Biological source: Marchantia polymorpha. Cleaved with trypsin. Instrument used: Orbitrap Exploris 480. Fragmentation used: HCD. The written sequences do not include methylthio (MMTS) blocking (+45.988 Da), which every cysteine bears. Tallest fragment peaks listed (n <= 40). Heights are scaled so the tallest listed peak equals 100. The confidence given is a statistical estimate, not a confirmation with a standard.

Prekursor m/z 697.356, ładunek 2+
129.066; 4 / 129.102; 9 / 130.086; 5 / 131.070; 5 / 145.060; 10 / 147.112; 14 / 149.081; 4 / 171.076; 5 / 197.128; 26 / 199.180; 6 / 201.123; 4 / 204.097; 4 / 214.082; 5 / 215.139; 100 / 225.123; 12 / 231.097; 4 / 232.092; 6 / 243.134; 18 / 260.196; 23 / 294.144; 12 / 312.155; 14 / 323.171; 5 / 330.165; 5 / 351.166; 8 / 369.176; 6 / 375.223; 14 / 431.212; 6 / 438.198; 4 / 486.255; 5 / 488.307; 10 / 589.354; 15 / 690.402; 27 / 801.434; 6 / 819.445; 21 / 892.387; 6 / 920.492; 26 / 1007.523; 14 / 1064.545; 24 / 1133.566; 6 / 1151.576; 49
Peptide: ELSGSTETTLDLK - high, 99%
Calculated monoisotopic mass: 1392.6984 Da
Bonds covered: 11 of 12
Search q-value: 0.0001
Precursor neutral mass: 1392.697 Da
Order not fixed by the main ion series: E1-L2
Marked peaks:
129.066; 4 ? / 129.102; 9 y1-H2O / 130.086; 5 y1-NH3 / 131.070; 5 ? / 145.060; 10 internal-SG / 147.112; 14 y1 / 149.081; 4 ? / 171.076; 5 ? / 197.128; 26 ? / 199.180; 6 ? / 201.123; 4 internal-LS / 204.097; 4 ? / 214.082; 5 internal-SGS-H2O / 215.139; 100 a2 / 225.123; 12 b2-H2O / 231.097; 4 internal-TE / 232.092; 6 internal-SGS / 243.134; 18 b2 / 260.196; 23 y2 / 294.144; 12 ? / 312.155; 14 b3-H2O / 323.171; 5 ? / 330.165; 5 b3 / 351.166; 8 ? / 369.176; 6 b4-H2O / 375.223; 14 y3 / 431.212; 6 internal-TTLD / 438.198; 4 ? / 486.255; 5 ? / 488.307; 10 y4 / 589.354; 15 y5 / 690.402; 27 y6 / 801.434; 6 y7-H2O / 819.445; 21 y7 / 892.387; 6 ? / 920.492; 26 y8 / 1007.523; 14 y9 / 1064.545; 24 y10 / 1133.566; 6 y11-H2O / 1151.576; 49 y11